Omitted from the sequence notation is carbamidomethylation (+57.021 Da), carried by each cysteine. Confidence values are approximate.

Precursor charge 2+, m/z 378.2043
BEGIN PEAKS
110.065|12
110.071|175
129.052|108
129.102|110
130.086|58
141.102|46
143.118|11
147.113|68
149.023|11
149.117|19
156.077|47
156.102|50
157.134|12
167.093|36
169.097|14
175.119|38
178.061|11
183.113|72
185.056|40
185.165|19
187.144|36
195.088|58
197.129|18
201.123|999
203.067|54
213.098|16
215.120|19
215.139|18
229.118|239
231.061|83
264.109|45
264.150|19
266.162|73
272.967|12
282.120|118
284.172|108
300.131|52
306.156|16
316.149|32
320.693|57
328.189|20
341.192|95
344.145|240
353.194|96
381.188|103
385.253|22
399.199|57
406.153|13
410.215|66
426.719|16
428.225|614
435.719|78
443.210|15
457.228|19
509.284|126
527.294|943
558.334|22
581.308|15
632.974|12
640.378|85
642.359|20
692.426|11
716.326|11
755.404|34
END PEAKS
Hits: {"DIVSGHK": 0.99}
Mods: none | Elemental formula: C32H54N10O11 | Calculated mass: 754.3974 Da | Error: -4.4 ppm | Observed mass: 754.394 Da | Residues whose order the peaks leave open: none
Matched peaks: 110.071 imm(H), 129.102 y1-18, 130.086 y1-17, 147.113 y1, 167.093 GH-28 internal, 195.088 GH internal, 201.123 a2, 229.118 b2, 264.109 SGH-18 internal, 264.150 y5(2+), 266.162 y2-18, 282.120 SGH internal, 284.172 y2, 320.693 y6(2+), 328.189 b3, 341.192 y3, 381.188 VSGH internal, 410.215 y4-18, 428.225 y4, 509.284 y5-18, 527.294 y5, 640.378 y6, 755.404 prec

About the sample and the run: Sample source (organism): Homo sapiens. Ions fragmented via HCD.